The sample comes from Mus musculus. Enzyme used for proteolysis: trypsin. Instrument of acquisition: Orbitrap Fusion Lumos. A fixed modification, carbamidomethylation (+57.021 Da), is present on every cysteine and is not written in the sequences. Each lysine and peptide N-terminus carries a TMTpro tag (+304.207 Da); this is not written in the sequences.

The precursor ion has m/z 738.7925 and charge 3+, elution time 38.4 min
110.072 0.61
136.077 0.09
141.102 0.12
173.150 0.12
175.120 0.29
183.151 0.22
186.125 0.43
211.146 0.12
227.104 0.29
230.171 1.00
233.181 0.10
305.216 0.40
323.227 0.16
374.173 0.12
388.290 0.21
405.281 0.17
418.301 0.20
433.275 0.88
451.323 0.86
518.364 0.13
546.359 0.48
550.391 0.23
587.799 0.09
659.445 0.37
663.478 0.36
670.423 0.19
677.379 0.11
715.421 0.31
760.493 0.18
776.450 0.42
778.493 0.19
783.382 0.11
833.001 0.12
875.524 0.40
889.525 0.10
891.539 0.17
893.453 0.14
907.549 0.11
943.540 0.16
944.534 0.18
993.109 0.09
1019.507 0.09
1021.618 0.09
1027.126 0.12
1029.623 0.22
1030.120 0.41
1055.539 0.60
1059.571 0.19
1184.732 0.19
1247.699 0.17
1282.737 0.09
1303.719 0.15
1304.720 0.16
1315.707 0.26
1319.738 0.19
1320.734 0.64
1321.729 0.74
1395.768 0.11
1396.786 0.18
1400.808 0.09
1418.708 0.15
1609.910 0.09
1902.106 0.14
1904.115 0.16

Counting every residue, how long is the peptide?
11 residues in total.

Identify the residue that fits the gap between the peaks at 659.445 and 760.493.
Delta = 101.048; match: threonine (T) (residue mass 101.048).

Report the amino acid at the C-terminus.
That is lysine (K).

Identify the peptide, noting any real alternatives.
QIITDKEDLVK, high, 99%

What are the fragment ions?
451.323 [y1 +K], 550.391 [y2 +V], 663.478 [y3 +L], 778.493 [y4 +D], 907.549 [y5 +E], 670.423 [y6++ +K], 891.539 [y10++], 433.275 [b1 +Q], 546.359 [b2 +I], 659.445 [b3 +I], 760.493 [b4 +T], 875.524 [b5 +D], 776.450 [b8++ +KED], 833.001 [b9++ +L], 889.525 [y5-H2O], 405.281 [a1], 518.364 [a2], 677.379 [internal-DKE], 305.216 [whole tag]

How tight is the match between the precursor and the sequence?
The deviation from the calculated m/z of 738.7890 is +4.7 ppm.

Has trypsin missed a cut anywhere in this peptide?
Count: 1. Location: after K6.

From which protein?
Vacuolar protein sorting-associated protein 37A (Vps37a, Q8CHS8), residues 264 to 274.

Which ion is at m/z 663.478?
That's y3 at m/z 663.478, in other words the last 3 residues (LVK), charge 1+.